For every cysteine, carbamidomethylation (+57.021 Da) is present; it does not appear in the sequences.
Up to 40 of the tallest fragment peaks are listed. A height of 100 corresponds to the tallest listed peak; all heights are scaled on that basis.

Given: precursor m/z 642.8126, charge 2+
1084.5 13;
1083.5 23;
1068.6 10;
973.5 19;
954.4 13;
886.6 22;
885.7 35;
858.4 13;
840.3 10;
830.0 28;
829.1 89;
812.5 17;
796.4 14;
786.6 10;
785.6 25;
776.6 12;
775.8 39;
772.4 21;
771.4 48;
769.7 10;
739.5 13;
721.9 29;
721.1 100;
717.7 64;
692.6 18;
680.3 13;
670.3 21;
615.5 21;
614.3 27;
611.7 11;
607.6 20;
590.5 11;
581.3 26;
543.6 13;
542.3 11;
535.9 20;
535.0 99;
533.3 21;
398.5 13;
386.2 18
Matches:
  (+27.99)-GIIDSTHTEQR | 45%
Peaks accounted for:
1084.5 13 [?];
1083.5 23 [?];
1068.6 10 [y9-H2O];
973.5 19 [y8];
954.4 13 [a9];
886.6 22 [?];
885.7 35 [?];
858.4 13 [y7];
840.3 10 [?];
830.0 28 [?];
829.1 89 [?];
812.5 17 [?];
796.4 14 [?];
786.6 10 [?];
785.6 25 [?];
776.6 12 [?];
775.8 39 [?];
772.4 21 [y6 iso1];
771.4 48 [y6];
769.7 10 [?];
739.5 13 [?];
721.9 29 [?];
721.1 100 [?];
717.7 64 [?];
692.6 18 [?];
680.3 13 [?];
670.3 21 [y5];
615.5 21 [?];
614.3 27 [?];
611.7 11 [?];
607.6 20 [?];
590.5 11 [?];
581.3 26 [?];
543.6 13 [?];
542.3 11 [?];
535.9 20 [?];
535.0 99 [y9-H2O 2+];
533.3 21 [y4];
398.5 13 [?];
386.2 18 [y6 2+]

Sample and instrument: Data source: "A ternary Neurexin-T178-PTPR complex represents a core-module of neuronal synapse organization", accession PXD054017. Species in the dataset: Mus musculus and Rattus norvegicus. Conditions of this sample: material: brain membrane fraction; treatment: affinity purification with anti-RTN4R; method: Orbitrap Elite, CID top10. Peptides were produced with trypsin as the protease. Expect fragment mass errors of up to 0.5 m/z.